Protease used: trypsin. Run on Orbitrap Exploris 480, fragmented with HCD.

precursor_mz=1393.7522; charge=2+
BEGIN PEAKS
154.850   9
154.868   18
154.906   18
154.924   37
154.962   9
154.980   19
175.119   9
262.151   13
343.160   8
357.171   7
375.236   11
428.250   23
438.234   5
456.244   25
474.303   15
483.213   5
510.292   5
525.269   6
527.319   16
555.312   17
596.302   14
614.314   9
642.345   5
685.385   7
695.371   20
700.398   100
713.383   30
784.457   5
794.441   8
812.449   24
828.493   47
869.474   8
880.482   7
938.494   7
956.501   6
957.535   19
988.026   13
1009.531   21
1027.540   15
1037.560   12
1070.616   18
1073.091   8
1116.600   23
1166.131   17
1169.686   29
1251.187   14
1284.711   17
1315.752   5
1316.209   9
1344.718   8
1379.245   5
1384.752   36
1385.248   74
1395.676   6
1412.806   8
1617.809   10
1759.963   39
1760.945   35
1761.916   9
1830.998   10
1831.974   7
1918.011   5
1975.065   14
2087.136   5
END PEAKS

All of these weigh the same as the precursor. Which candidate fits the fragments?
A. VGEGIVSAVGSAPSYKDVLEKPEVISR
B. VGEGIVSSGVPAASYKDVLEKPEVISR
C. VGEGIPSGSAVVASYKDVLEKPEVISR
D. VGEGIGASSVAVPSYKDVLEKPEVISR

Candidate A, VGEGIVSAVGSAPSYKDVLEKPEVISR. b and y ions matched to peaks: 32 for A, 21 for B, 17 for C and 20 for D.

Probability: 99%
Fragment matches:
  175.119 y1
  262.151 y2
  375.236 y3
  474.303 y4
  700.398 y6
  828.493 y7
  957.535 y8
  1070.616 y9
  1169.686 y10
  1284.711 y11
  1412.806 y12
  1759.963 y15
  880.482 y15^2
  1830.998 y16
  1918.011 y17
  1975.065 y18
  988.026 y18^2
  1037.560 y19^2
  1073.091 y20^2
  1116.600 y21^2
  1166.131 y22^2
  1251.187 y24^2
  343.160 b4
  456.244 b5
  555.312 b6
  642.345 b7
  713.383 b8
  812.449 b9
  869.474 b10
  956.501 b11
  1027.540 b12
  1617.809 b17
  438.234 b5-H2O
  695.371 b8-H2O
  794.441 b9-H2O
  938.494 b11-H2O
  1009.531 b12-H2O
  428.250 a5
  527.319 a6
  685.385 a8
  784.457 a9
  1384.752 parent-H2O^2
  1385.248 parent-NH3^2